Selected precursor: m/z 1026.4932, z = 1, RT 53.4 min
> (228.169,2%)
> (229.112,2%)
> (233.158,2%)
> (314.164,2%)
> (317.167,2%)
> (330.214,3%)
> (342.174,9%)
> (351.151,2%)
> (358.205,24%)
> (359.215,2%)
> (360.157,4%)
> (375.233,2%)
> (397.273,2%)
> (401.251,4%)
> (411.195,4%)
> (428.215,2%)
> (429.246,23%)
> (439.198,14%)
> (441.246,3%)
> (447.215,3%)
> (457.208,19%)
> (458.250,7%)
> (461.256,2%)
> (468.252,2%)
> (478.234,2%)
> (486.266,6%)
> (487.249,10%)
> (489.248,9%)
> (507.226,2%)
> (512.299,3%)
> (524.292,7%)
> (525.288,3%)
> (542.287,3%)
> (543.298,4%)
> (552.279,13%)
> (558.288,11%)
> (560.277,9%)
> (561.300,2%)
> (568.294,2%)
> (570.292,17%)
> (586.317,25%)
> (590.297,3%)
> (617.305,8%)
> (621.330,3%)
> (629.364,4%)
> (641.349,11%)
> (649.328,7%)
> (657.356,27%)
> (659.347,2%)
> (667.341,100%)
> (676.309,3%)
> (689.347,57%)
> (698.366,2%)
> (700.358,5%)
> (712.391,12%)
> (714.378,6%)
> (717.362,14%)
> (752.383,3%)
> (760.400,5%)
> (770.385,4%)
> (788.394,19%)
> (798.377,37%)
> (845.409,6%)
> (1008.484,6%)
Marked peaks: {"y6": 667.34, "y7 +M": 798.38, "b2 +EV": 229.11, "b3 +M": 360.16, "b4 +P": 457.21, "b5 +L": 570.29, "b6 +F": 717.36, "b7 +A": 788.39, "b8 +G": 845.41, "b4-H2O": 439.20, "b5-H2O": 552.28, "b7-H2O": 770.39, "a7": 760.40, "parent-H2O": 1008.48, "internal PLF": 358.21, "internal PLFA": 429.25, "internal VMPL": 441.25, "internal PLFAG": 486.27, "internal MPLF": 489.25, "internal PLF isotope": 359.22}
Likeliest peptide: EVMPLFAGY
Confidence in the match: 99%
PTMs: none
Elemental formula: C49H71N9O13S
Theoretical neutral mass: 1025.4892 Da
Protein: Trafficking protein particle complex subunit 10 (TRAPPC10, P48553)
Organism: Homo sapiens
Order not shown by the fragments: E1-V2

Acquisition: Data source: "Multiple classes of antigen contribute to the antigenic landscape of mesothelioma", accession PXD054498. The material is from Homo sapiens. Experimental condition: material: pleural effusion cells; clinical group: epithelioid malignant pleural mesothelioma; extract: HLA class I peptides (W6/32 immunoprecipitation). The experiment did not involve protease digestion of the sample. The instrument in this experiment was Bruker Daltonics timsTOF series.